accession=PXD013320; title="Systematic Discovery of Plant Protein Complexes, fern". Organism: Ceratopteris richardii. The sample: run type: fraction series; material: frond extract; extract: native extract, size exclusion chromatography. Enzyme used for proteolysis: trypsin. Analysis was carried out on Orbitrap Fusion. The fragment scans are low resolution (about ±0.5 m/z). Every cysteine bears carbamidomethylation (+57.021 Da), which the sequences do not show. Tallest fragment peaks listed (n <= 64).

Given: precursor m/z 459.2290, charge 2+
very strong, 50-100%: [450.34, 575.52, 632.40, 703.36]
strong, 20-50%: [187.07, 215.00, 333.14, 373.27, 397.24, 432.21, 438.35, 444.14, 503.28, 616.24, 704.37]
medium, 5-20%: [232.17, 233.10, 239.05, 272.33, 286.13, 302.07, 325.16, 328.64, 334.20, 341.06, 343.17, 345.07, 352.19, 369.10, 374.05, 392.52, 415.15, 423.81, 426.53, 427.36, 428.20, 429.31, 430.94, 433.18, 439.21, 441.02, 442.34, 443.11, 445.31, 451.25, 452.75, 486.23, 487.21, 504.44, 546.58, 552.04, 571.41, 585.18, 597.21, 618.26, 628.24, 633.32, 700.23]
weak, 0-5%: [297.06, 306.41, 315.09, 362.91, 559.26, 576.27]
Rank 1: DVSLACPR
Certainty: high
Alternatives: nothing close
Theoretical neutral mass: 916.4437 Da
Precursor mass error: -0.2 ppm
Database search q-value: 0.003
Order not fixed by the main ion series: D1-V2, C6-R8
Annotated peaks: a2 = 187.07 | b2 = 215.00 | b3 = 302.07 | y6^2+ = 352.19 | b4-H2O = 397.24 | b4 or y3-NH3 = 415.15 | y3 = 432.21 | y3 M+1 = 433.18 | precursor-H2O^2+ = 450.34 | b5 = 486.23 | b5 M+1 = 487.21 | y4 = 503.28 | y4 M+1 = 504.44 | y5 = 616.24 | a6 = 618.26 | b6-H2O = 628.24 | y6 = 703.36 | y6 M+1 = 704.37